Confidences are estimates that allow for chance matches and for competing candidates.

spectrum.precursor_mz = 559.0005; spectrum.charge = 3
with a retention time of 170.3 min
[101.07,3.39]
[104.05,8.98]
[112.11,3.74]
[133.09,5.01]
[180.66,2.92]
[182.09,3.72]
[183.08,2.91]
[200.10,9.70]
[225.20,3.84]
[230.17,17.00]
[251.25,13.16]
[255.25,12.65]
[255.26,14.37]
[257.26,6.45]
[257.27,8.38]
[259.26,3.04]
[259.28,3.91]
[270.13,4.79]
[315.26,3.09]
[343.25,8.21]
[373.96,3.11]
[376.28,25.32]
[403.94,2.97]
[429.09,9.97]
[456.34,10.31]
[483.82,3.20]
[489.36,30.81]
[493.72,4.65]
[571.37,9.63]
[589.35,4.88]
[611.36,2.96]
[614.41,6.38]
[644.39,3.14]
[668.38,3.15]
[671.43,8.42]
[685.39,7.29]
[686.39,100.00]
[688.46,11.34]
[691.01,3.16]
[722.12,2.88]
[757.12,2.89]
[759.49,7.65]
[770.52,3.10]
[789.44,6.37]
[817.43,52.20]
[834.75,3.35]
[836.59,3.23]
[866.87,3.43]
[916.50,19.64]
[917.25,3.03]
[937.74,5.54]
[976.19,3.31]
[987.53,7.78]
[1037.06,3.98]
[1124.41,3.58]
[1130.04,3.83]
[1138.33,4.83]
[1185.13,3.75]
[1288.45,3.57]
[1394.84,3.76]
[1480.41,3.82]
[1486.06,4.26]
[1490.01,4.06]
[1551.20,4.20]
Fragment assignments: 101.07 immonium Q, 104.05 immonium M, 200.10 internal AQ, 230.17 tag ion, 315.26 a1, 343.25 b1, 376.28 y1, 456.34 b2, 489.36 y2, 571.37 b3, 668.38 b4-H2O, 671.43 y4-NH3, 686.39 b4, 688.46 y4, 759.49 y5, 789.44 a5, 817.43 b5, 916.50 b6, 987.53 b7
Peptide call: [TMT6plex]-LIDDMVAQALK[TMT6plex]
Match confidence: 0.99
Intensity explained: 61%
Source protein: Isocitrate dehydrogenase [NADP] (A0A3Q2C9H4)

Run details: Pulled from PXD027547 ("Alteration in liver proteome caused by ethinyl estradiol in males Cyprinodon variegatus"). This sample is of Cyprinodon variegatus origin. Sample details: run type: fraction series; material: liver; sex: male; TMT mix: 5 ethinyl estradiol 100 ng/L pools and 5 solvent control (DMSO) pools; time: 7 days exposure. Protease: trypsin. Mass spectrometer: LTQ Orbitrap Elite.